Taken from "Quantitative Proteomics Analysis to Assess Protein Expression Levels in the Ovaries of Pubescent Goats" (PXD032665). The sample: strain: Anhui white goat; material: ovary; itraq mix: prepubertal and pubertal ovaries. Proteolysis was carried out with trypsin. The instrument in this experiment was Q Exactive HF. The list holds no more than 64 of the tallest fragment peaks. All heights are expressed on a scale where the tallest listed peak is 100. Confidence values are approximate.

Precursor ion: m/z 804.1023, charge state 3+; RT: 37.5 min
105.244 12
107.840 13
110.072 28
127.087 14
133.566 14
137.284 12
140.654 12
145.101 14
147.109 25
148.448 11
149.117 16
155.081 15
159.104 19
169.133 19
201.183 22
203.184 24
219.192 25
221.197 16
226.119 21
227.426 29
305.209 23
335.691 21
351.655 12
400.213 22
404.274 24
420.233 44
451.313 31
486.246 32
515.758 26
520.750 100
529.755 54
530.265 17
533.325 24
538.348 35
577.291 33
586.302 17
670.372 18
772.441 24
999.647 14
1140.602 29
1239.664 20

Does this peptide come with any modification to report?
Yes. To report: an iTRAQ 8-plex tag on the N-terminus, deamidation on N5 and an iTRAQ 8-plex tag on K17.

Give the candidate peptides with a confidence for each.
[iTRAQ8plex]-DLHEN[Deamidated]GSLIEGSTTISK[iTRAQ8plex], 0.95

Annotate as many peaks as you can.
110.07 (imm(H)), 305.21 (tag ion), 335.69 (b3++), 400.21 (b4++), 420.23 (b1), 451.31 (y1), 486.25 (b6++), 520.75 (b7-H2O++), 529.76 (b7++), 533.33 (b2), 538.35 (y2), 577.29 (b8-H2O++), 586.30 (b8++), 670.37 (b3)

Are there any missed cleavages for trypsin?
It has none.

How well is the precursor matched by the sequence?
With a calculated m/z of 804.1022, the error comes to +0.1 ppm.

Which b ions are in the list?
b1, b2, b3, b4, b6, b7 and b8.